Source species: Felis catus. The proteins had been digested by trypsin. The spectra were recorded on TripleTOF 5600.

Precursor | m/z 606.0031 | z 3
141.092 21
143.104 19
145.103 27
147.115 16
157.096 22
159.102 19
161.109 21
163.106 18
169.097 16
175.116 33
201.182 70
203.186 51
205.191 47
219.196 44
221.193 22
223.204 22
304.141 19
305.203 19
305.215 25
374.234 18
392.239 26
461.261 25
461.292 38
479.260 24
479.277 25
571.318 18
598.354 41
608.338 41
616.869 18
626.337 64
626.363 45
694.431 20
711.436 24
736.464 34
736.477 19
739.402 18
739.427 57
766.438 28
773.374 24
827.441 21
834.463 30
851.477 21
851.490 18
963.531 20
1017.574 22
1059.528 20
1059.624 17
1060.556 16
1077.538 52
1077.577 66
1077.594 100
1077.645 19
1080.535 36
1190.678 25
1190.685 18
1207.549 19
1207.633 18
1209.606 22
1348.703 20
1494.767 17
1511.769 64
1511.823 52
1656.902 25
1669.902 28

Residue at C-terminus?
It is arginine (R).

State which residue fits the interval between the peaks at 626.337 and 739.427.
A residue mass of 113.084, that of leucine or isoleucine (L/I), matches the observed gap of 113.090.

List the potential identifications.
[iTRAQ8plex]-SSFLPEDEK[iTRAQ8plex]R (99%)

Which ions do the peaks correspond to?
y1 at 175.116, y3 at 736.464, y4 at 851.490, y6 at 1077.577, y7 at 1190.678, b1 at 392.239, b2 at 479.277, b3 at 626.337, b4 at 739.427, b7 at 1080.535, b8 at 1209.606, y4-17 at 834.463, y6-17 at 1060.556, b2-18 at 461.261, b3-18 at 608.338, a3 at 598.354, a4 at 711.436

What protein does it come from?
Adenosine deaminase (ADA, A0ABI7YI20), residues 332 to 341.

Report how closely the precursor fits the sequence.
The calculated value is m/z 606.0069, and the resulting error is -6.2 ppm.

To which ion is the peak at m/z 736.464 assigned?
The peak at m/z 736.464 is y3: the last 3 residues (EKR), charge 1+.